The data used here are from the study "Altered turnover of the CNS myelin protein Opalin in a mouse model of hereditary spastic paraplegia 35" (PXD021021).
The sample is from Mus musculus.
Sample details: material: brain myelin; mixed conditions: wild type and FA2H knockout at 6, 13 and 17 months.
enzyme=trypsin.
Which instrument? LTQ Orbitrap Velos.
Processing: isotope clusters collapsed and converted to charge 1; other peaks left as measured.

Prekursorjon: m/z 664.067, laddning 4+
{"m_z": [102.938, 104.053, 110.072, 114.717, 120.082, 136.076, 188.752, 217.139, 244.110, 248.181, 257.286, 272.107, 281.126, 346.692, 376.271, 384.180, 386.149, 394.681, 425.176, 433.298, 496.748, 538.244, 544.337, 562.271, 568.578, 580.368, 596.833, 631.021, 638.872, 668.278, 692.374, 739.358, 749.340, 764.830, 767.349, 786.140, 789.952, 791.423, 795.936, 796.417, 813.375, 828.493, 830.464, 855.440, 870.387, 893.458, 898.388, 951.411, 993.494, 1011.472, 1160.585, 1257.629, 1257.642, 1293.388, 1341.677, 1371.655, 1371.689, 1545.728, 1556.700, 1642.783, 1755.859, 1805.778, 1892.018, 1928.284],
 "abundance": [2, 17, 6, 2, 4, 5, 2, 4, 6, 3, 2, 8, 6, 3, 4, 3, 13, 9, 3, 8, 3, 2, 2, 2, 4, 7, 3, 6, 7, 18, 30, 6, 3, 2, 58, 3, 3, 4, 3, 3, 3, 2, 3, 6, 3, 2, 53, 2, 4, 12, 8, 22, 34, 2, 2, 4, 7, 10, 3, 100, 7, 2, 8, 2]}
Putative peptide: THEGWGVMLPC(pam)NPPAHYPGLSYR 0.99
Modifications: propionamide on C11
Elemental formula: C120H173N33O32S2
Share of listed intensity explained: 73%
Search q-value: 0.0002
From protein: Contactin-2 (Cntn2, Q61330)
Taxon: Mus musculus
Observed mass: 2652.239 Da
Order not fixed by the main ion series: T1-G4, W5-G6, P14-A15, P18-R23
Fragment annotation:
immonium M	104.053
immonium H	110.072
immonium Y	136.076
internal GW	244.110
internal PC(pam)	272.107
y6^2	346.692
b7^2	384.180
internal PC(pam)N	386.149
b4	425.176
y8^2	496.748
b6	668.278
y6	692.374
a7	739.358
b7-H2O	749.340
b7	767.349
y14-NH3^2	813.375
y7	855.440
b8	898.388
y17^2	993.494
b9	1011.472
y10	1160.585
y11	1257.642
y12	1371.689
y13	1545.728
y14	1642.783
y15	1755.859